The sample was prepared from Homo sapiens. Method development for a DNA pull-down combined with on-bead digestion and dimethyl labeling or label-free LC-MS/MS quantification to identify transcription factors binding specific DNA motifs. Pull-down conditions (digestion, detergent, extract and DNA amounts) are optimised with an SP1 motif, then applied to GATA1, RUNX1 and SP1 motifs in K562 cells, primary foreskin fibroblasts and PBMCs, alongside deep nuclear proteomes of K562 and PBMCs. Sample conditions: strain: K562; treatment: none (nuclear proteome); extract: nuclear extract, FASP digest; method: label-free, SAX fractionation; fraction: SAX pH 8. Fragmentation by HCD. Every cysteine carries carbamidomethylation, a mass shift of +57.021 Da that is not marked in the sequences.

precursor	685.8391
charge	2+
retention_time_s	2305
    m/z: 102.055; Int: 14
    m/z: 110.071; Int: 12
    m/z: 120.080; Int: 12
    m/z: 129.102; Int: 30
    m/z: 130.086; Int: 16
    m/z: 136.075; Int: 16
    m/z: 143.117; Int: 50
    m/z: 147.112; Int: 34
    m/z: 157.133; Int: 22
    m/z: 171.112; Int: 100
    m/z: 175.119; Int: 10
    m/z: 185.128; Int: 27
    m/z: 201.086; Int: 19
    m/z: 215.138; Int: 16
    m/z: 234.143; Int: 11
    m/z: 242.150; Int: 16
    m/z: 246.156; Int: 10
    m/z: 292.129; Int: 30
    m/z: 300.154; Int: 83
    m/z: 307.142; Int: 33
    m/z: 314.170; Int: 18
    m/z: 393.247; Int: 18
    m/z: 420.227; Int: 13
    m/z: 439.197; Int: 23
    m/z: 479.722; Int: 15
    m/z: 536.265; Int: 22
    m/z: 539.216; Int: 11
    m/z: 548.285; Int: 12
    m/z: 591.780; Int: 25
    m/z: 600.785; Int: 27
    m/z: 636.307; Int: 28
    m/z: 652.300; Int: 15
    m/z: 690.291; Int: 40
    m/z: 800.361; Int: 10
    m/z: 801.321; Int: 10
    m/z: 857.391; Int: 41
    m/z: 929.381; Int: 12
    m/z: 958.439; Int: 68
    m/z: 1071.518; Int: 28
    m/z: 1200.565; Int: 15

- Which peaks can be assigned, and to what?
  147.112  y1
307.142  y2
420.227  y3
548.285  y4
857.391  y7
958.439  y8
479.722  y8++
1071.518  y9
536.265  y9++
1200.565  y10
600.785  y10++
636.307  y11++
171.112  b2
300.154  b3
129.102  y1-H2O
130.086  y1-NH3
591.780  y10-H2O++
143.117  a2
201.086  int. AE
215.138  int. LT
242.150  int. QL
314.170  int. AEL
102.055  Imm-E
110.071  Imm-H

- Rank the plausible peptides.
  VAELTGDHQLCK [firm]

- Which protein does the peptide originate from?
  U5 small nuclear ribonucleoprotein 200 kDa helicase (SNRNP200, O75643), residues 566 to 577.